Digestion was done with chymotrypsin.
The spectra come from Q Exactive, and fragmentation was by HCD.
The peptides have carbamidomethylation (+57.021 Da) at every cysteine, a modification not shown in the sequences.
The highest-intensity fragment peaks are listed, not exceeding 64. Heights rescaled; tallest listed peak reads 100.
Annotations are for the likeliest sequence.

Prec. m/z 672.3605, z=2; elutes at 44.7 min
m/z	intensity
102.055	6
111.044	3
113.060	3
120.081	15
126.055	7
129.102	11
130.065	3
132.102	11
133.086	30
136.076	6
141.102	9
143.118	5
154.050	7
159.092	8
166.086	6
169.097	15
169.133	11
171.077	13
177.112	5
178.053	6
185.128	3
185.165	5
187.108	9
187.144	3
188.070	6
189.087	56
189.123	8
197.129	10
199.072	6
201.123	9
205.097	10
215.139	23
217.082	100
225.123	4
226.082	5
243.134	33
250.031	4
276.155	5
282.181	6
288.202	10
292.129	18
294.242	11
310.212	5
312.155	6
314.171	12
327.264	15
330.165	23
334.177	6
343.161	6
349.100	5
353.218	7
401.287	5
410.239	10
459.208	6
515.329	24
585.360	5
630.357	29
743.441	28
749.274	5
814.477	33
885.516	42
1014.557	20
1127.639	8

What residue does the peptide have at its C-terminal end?
L/I = leucine or isoleucine.

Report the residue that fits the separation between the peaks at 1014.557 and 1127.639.
The gap equals 113.082 and corresponds to leucine or isoleucine (L/I), which has a residue mass of 113.084.

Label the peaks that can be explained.
132.102 y1, 288.202 y2, 401.287 y3, 515.329 y4, 630.357 y5, 743.441 y6, 814.477 y7, 885.516 y8, 1014.557 y9, 1127.639 y10, 217.082 b2, 330.165 b3, 459.208 b4, 199.072 b2-H2O, 312.155 b3-H2O, 189.087 a2, 185.128 internal AL, 215.139 internal EL-CO, 225.123 internal EL-H2O, 243.134 internal EL, 314.171 internal LEA, 343.161 internal LDN, 102.055 imm(E)

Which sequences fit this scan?
SELEAALDNLRL [confident, 99%]

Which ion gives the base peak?
It is b2 at m/z 217.082: the first 2 residues (SE), charge 1+.

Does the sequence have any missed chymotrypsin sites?
Total missed: 3 (after L3, L7 and L10).